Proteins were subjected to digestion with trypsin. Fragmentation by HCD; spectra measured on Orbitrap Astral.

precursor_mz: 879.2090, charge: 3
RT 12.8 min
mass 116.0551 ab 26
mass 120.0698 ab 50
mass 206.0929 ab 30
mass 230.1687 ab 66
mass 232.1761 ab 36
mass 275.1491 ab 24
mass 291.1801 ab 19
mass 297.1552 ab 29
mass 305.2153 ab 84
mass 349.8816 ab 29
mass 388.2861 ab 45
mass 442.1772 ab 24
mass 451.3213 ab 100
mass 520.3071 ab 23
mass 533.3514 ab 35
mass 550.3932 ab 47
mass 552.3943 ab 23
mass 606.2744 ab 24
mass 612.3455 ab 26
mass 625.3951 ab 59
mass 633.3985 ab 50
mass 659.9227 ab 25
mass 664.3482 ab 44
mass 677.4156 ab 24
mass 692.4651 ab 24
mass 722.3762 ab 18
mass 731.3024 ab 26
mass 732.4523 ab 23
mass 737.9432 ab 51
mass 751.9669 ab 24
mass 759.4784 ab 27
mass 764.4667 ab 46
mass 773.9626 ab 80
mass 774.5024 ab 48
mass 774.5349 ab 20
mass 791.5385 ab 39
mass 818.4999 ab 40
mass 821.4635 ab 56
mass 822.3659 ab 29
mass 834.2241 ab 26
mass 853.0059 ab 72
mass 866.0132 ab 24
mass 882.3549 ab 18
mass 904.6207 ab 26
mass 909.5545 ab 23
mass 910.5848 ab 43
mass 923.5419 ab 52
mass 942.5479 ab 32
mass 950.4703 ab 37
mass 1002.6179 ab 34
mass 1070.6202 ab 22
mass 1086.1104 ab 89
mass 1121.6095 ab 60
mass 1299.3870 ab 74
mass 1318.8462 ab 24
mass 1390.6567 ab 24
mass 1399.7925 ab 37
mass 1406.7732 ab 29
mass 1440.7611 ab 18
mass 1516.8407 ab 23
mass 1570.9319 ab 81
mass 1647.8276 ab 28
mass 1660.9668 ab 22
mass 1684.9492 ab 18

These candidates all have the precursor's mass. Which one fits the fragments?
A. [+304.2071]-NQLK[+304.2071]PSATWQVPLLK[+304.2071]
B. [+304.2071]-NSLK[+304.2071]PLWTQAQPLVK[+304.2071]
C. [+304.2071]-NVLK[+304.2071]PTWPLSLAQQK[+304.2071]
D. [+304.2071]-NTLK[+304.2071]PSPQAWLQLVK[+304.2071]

D; [+304.2071]-NTLK[+304.2071]PSPQAWLQLVK[+304.2071]. Matched b and y ions: 2 for A, 2 for B, 1 for C and 10 for D.

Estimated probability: 99%
Annotation: internal PQA 297.1552, cleaved tag 305.2153, y1 451.3213, b2 520.3071, b4(2+) 533.3514, y2 550.3932, b6(2+) 625.3951, b3 633.3985, b8(2+) 737.9432, b9-H2O(2+) 764.4667, y4-NH3 774.5024, y4 791.5385, y5 904.6207, y11 1570.9319